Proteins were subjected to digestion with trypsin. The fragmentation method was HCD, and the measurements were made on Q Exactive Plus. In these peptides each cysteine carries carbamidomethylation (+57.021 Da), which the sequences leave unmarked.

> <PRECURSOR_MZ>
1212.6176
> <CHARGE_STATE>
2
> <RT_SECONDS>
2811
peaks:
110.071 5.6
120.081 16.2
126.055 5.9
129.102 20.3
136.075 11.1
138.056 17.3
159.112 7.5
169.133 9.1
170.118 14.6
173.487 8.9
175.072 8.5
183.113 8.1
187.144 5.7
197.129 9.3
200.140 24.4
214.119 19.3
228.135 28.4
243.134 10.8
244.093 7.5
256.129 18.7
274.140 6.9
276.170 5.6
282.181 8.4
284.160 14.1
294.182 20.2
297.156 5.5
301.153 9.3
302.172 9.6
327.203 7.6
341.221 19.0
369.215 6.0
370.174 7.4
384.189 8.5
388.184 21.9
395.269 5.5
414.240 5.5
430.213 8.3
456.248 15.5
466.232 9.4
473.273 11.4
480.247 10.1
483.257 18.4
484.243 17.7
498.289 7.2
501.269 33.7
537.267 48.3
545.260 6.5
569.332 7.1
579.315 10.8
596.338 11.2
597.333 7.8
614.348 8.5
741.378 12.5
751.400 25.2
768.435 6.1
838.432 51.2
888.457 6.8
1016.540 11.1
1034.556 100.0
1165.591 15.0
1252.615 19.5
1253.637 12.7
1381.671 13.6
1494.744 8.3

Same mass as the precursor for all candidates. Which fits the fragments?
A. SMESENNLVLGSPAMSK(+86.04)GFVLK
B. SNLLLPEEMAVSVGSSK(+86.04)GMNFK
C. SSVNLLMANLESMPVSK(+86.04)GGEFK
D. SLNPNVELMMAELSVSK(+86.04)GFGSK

Best fit: C
b and y ions with a match: 0 for A, 1 for B, 15 for C and 0 for D.

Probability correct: 90%
Ion assignments: 120.08 -> immonium F | 129.10 -> y1-H2O | 169.13 -> PV-CO internal | 175.07 -> b2 | 197.13 -> PV internal | 200.14 -> NL-CO internal | 214.12 -> VN internal | 228.14 -> NL internal | 243.13 -> LE internal | 244.09 -> GGE internal | 256.13 -> b3-H2O | 274.14 -> b3 | 276.17 -> y2-H2O | 284.16 -> PVS internal | 294.18 -> y2 | 301.15 -> SVN internal | 302.17 -> SK(+86.04) internal | 327.20 -> VNL internal | 341.22 -> NLL internal | 370.17 -> b4-H2O | 388.18 -> b4 | 430.21 -> LMAN internal | 473.27 -> a5 | 480.25 -> y4 | 483.26 -> b5-H2O | 484.24 -> b5-NH3 | 501.27 -> b5 | 537.27 -> y5 | 596.34 -> b6-H2O | 597.33 -> b6-NH3 | 614.35 -> b6 | 751.40 -> y6 | 838.43 -> y7 | 1016.54 -> y9-H2O | 1034.56 -> y9 | 1165.59 -> y10 | 1252.62 -> y11 | 1381.67 -> y12 | 1494.74 -> y13